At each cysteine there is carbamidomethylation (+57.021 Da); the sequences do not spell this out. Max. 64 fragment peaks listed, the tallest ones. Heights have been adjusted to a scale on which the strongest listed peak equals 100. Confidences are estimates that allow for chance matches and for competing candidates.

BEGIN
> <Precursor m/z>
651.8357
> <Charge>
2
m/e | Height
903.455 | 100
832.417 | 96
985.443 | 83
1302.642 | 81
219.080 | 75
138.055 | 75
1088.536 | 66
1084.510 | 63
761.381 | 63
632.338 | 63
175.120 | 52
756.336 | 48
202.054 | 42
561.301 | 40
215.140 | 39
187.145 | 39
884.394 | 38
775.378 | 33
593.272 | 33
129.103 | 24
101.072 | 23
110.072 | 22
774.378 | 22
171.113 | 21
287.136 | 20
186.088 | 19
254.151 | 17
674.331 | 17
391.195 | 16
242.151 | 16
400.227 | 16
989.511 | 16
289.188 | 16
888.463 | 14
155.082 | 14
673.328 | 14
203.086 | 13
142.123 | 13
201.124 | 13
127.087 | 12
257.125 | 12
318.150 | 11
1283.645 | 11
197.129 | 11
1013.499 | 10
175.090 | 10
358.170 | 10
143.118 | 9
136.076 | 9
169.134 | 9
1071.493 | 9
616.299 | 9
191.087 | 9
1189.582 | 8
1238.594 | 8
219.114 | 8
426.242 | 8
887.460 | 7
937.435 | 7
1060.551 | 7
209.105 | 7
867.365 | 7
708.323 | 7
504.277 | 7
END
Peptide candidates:
- LTGQAAEAGLSER | 0.99
Chemical formula: C53H91N17O21
Calculated monoisotopic mass: 1301.6575 Da
Source protein: Dimodular nonribosomal peptide synthase (dhbF14, A0ABY3ZFU4)
Organism: Streptomyces rimosus
Order not fixed by the main ion series: G3-Q4, S11-E12
What each peak is: 101.07 imm(Q) | 175.12 y1 | 187.15 a2 | 197.13 b2-H2O | 215.14 b2 | 242.15 internal AGL | 254.15 b3-H2O | 257.13 internal GQA | 287.14 y2-NH3 | 358.17 internal TGQA | 391.20 y3 | 504.28 y4 | 561.30 y5 | 632.34 y6 | 761.38 y7 | 832.42 y8 | 903.46 y9 | 1013.50 y10-H2O | 1088.54 y11 | 1189.58 y12

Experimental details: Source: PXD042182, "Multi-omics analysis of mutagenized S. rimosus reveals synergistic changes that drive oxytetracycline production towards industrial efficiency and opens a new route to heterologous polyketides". Biological source: Streptomyces rimosus subsp. rimosus. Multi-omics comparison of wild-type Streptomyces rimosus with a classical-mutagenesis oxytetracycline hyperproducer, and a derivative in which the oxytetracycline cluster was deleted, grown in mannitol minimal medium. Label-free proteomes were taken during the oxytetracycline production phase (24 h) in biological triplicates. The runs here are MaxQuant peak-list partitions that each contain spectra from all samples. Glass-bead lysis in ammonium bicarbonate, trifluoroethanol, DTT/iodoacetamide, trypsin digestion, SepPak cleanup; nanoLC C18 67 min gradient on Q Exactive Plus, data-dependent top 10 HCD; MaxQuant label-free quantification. Recorded for this sample: material: cells. Protease: trypsin. Fragment peaks have been charge-reduced to 1+ wherever their charge could be determined.